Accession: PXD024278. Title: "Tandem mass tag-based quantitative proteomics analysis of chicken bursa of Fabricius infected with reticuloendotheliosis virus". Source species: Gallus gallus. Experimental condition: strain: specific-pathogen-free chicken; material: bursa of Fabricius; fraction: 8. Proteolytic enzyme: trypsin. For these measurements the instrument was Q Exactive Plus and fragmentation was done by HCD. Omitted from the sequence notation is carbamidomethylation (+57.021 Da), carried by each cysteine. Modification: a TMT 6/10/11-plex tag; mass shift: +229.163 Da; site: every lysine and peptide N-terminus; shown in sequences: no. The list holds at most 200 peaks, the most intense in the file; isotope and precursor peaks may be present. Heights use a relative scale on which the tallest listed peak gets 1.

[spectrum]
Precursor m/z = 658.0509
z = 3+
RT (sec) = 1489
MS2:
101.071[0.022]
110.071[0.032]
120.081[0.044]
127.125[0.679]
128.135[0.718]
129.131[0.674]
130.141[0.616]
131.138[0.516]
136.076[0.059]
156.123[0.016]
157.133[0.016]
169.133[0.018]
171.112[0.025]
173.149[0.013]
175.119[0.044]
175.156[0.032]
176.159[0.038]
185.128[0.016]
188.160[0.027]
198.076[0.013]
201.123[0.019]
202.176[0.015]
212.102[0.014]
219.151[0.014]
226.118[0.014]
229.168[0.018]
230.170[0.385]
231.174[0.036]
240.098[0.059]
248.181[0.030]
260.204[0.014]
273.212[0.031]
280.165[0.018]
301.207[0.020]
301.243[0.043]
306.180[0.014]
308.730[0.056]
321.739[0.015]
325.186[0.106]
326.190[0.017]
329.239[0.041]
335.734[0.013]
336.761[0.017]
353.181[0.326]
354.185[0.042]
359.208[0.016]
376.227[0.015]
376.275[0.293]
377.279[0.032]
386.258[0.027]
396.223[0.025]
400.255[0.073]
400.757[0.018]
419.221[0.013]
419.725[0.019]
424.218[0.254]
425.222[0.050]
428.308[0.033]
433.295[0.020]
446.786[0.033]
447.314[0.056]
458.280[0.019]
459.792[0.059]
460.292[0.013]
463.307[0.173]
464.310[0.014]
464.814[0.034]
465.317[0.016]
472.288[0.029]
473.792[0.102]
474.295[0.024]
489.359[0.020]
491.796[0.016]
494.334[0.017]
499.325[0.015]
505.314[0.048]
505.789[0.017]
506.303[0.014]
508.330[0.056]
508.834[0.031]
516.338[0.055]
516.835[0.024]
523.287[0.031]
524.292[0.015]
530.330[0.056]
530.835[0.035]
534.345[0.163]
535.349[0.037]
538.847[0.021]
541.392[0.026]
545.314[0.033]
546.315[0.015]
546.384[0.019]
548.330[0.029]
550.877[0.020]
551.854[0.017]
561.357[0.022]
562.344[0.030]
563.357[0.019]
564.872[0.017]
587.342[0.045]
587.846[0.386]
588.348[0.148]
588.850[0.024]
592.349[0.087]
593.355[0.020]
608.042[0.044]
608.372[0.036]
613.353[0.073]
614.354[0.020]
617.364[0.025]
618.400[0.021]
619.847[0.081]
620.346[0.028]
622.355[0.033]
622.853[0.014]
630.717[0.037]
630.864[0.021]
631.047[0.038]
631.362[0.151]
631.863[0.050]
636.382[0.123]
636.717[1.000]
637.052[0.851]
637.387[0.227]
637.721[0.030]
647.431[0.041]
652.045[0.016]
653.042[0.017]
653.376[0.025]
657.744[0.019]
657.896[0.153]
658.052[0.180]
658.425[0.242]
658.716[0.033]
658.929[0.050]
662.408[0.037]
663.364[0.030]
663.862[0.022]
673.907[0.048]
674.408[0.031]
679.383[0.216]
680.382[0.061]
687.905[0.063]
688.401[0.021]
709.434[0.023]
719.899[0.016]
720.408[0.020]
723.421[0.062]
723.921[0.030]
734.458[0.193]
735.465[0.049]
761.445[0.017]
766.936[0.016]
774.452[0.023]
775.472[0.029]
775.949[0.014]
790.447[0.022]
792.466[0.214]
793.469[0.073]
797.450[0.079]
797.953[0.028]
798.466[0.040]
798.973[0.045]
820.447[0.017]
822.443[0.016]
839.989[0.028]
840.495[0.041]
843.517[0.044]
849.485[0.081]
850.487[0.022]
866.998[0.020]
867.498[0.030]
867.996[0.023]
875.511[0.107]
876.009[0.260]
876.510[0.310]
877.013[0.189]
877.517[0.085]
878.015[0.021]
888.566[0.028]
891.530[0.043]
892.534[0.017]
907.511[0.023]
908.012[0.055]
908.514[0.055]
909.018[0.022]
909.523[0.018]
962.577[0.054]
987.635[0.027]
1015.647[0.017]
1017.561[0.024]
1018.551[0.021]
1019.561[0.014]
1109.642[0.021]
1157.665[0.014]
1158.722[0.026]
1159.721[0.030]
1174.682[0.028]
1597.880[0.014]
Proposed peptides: {"M[Oxidation]KEFLDSLASK": "secure"}
Modifications: oxidation on M1; Elemental formula: C80[13C]12H153N16[15N]3O25S; Precursor error: -0.5 ppm; Share of listed intensity explained: 50%; Cleavages seen: 10 of 10; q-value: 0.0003; From protein: Glutamine rich 1 (QRICH1, E1BTP9); Position in protein: 27-37; Protein's organism: Gallus gallus; Neutral mass: 1971.131 Da; Stretches of unproven order: none
Annotation:
  636.717 p-CH4SO^3
  637.052 p-CH4SO^3 13C
  128.135 reporter
  127.125 reporter
  129.131 reporter
  130.141 reporter
  131.138 reporter
  230.170 tag ion
  376.275 y1
  637.387 p-CH4SO^3 13C2
  734.458 b2
  658.052 p^3
  463.307 y2
  534.345 y3
  619.847 b6^2
  849.485 y6
  516.338 y3-H2O
  962.577 y7
  735.465 b2 13C
  798.973 y10^2 13C
  120.081 imm F
  647.431 y4
  798.466 y10^2
  535.349 y3 13C
  231.174 tag ion 13C
  377.279 y1 13C
  637.721 p-CH4SO^3 13C3
  663.364 b7^2
  1174.682 b6-CH4SO
  620.346 b6^2 13C
  850.487 y6 13C
  663.862 b7^2 13C
  1109.642 y8
  505.789 b4^2
  719.899 b8^2
  652.045 p-H2O^3
  464.310 y2 13C